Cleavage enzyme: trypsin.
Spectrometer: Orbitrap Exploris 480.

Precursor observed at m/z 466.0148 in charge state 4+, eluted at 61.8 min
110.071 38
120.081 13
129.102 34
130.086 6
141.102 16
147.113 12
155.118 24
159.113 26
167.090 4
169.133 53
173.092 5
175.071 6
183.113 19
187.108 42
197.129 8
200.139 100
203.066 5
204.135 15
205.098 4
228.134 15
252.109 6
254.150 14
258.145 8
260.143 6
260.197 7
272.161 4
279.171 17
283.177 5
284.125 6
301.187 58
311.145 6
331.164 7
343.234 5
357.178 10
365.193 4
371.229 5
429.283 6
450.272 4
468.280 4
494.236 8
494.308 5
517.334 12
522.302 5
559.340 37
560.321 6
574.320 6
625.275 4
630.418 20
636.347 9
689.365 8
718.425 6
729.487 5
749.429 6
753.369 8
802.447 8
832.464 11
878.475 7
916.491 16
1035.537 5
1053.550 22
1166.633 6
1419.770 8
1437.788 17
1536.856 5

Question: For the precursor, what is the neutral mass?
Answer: Take the m/z, subtract 1.00728, multiply what remains by 4, and you get 1860.030 Da.

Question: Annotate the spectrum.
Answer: y1 = 147.113, y2 = 204.135, y3 = 301.187, y4 = 429.283, y5 = 560.321, y6 = 689.365, y7 = 802.447, y8 = 916.491, y9 = 1053.550, y10 = 1166.633, y13 = 1437.788, y14 = 1536.856, b2 = 228.134, y1-H2O = 129.102, y1-NH3 = 130.086, y2-NH3 = 187.108, y3-H2O = 283.177, y9-H2O = 1035.537, y13-H2O = 1419.770, a2 = 200.139, int(PV-CO) = 169.133, int(PV) = 197.129, int(HN) = 252.109, int(PVG) = 254.150, int(VGT) = 258.145, int(MK) = 260.143, int(GTL) = 272.161, int(NIE) = 357.178, int(LHN) = 365.193, int(VGTL) = 371.229, int(PVGTL) = 468.280, int(HNIE) = 494.236, H immonium = 110.071

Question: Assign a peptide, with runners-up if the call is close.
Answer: NIPVGTLLHNIEMKPGK [0.99]